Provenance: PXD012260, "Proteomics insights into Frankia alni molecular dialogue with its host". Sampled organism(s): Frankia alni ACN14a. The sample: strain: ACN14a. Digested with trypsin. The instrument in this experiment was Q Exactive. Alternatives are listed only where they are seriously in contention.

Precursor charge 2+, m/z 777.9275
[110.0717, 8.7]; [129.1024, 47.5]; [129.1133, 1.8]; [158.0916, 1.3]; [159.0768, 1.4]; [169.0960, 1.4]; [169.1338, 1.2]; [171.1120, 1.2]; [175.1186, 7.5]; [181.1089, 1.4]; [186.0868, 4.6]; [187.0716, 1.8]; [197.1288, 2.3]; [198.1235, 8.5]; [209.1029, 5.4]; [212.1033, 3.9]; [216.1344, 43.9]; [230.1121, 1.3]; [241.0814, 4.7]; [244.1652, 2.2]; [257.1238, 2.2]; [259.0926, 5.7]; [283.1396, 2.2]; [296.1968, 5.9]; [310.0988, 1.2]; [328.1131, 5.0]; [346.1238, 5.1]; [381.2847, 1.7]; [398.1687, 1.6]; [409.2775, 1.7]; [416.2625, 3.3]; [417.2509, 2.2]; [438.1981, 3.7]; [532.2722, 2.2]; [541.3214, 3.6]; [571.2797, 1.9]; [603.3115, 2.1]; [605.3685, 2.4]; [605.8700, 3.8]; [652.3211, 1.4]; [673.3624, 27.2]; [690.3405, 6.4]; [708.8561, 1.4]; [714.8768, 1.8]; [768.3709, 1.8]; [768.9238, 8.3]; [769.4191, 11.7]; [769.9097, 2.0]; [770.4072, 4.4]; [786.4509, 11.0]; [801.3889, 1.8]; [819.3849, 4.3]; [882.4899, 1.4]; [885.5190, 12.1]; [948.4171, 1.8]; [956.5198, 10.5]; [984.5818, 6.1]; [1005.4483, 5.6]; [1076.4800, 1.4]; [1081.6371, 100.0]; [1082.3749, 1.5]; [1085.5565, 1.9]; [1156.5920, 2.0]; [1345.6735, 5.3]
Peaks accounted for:
y1 +R	175.1186
y7	673.3624
y8 +L	786.4509
y9 +V	885.5190
y10 +V	984.5818
y11 +P	1081.6371
y11 2+	541.3214
y12 2+ +K	605.3685
b2 +EE	259.0926
b3 +S	346.1238
b8	882.4899
y1-NH3	158.0916
b2-H2O	241.0814
b3-H2O	328.1131
prec-H2O 2+	768.9238
internal-TG	159.0768
internal-PA	169.0960
internal-PV-CO	169.1338
internal-PV	197.1288
internal-SK-H2O	198.1235
internal-ATG-H2O	212.1033
internal-SK	216.1344
internal-ATG	230.1121
internal-PVV	296.1968
internal-PVVL	409.2775
Imm-R	129.1133
prec-H2O 2+ isotope	769.4191
Possible identities:
1. EESKPVVLPATATGR: 99%
Formula: C67H115N19O23 | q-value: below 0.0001 | Precursor neutral mass: 1553.840 Da | Residues the ladder does not order: P9-G14